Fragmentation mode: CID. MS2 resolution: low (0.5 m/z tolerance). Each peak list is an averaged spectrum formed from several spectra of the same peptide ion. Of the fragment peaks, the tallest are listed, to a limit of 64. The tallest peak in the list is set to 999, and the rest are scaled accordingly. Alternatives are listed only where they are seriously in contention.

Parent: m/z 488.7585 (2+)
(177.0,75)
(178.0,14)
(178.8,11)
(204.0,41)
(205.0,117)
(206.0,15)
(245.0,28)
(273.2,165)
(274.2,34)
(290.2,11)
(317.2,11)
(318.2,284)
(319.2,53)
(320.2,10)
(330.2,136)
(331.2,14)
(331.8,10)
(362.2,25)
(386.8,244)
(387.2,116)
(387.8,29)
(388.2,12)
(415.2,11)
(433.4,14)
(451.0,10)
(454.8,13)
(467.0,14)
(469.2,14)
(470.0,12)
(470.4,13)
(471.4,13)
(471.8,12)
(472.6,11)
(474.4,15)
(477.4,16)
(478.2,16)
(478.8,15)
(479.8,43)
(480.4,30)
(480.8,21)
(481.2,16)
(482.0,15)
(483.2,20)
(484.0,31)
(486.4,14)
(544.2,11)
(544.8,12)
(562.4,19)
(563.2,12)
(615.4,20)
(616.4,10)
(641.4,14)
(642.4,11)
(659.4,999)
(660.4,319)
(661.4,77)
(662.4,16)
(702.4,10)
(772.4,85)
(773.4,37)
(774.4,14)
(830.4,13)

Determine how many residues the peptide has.
9 residues.

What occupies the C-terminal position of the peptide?
Lysine [K].

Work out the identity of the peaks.
362.2 [y3 +SQK], 659.4 [y6 +PEA], 330.2 [y6²⁺], 772.4 [y7 +L], 386.8 [y7²⁺], 205.0 [b2 +GF], 318.2 [b3 +L], 615.4 [b6 +PEA], 177.0 [a2], 479.8 [p-H2O²⁺], 616.4 [b6 iso1], 660.4 [y6 iso1], 773.4 [y7 iso1]

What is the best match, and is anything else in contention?
1. GFLPEASQK, probability 0.99

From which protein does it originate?
Betaine--homocysteine S-methyltransferase 1 (bhmt, Q32LQ4), residues 314 to 322.

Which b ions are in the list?
b2, b3 and b6.

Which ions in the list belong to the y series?
y3, y6 and y7.